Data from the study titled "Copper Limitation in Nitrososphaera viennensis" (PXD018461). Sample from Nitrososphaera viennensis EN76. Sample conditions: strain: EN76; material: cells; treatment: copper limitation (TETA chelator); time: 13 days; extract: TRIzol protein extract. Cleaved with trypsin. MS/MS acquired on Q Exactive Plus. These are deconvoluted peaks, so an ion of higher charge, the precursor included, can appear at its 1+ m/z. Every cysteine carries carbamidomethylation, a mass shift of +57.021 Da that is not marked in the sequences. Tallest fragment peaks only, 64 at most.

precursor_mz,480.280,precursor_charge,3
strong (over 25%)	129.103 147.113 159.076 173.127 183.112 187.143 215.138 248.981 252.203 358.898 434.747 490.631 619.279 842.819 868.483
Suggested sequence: GTVTIVGPDAPVGKK
Confidence: tentative, 60%
Other contenders: something else (tentative, 40%)
Precursor neutral mass: 1437.818 Da
Explained peaks: 129.103 is y1-H2O | 147.113 is y1 | 159.076 is b2 | 434.747 is y9 2+ | 868.483 is y9